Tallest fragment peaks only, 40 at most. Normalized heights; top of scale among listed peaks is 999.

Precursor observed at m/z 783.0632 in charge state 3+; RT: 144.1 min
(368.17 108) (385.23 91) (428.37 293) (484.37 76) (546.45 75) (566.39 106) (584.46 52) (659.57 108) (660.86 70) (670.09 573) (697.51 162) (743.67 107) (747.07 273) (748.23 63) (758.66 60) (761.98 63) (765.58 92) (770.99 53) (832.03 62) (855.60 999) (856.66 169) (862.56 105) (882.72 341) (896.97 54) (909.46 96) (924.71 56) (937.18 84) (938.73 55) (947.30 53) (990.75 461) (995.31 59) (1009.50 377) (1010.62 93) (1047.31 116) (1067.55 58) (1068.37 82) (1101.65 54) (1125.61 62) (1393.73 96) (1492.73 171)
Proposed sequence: [+26.0157]-DLLSEYDFPGDDVPVIAGSALK 0.85; else other 0.15
Precursor mass error: +2.0 ppm | Matched intensity: 82% | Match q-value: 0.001 | Protein: Elongation factor Tu (tuf, A6QEK0) | Location: 156-177 | Species: Staphylococcus aureus | Order not fixed by the main ion series: D1-L2, Y6-D7, P9-D12, G18-K22
Assigned peaks:
(368.17 108)(b3) (385.23 91)(unknown) (428.37 293)(y9(2+)) (484.37 76)(unknown) (546.45 75)(y6) (566.39 106)(b5-H2O) (584.46 52)(b5) (659.57 108)(y7) (660.86 70)(y14-H2O(2+)) (670.09 573)(y14(2+)) (697.51 162)(b12(2+)) (743.67 107)(y15(2+)) (747.07 273)(b13(2+)) (748.23 63)(unknown) (758.66 60)(y8) (761.98 63)(unknown) (765.58 92)(unknown) (770.99 53)(unknown) (832.03 62)(unknown) (855.60 999)(y9) (856.66 169)(y9 M+1) (862.56 105)(b7) (882.72 341)(y17(2+)) (896.97 54)(unknown) (909.46 96)(unknown) (924.71 56)(unknown) (937.18 84)(b17(2+)) (938.73 55)(unknown) (947.30 53)(y18(2+)) (990.75 461)(y19(2+)) (995.31 59)(unknown) (1009.50 377)(b8) (1010.62 93)(b8 M+1) (1047.31 116)(y20(2+)) (1067.55 58)(unknown) (1068.37 82)(unknown) (1101.65 54)(unknown) (1125.61 62)(unknown) (1393.73 96)(b12) (1492.73 171)(b13)

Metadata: The material is from Staphylococcus aureus subsp. aureus str. Newman. For digestion, trypsin was used. Fragmentation used: CID. Expect fragment mass errors of up to 0.5 m/z.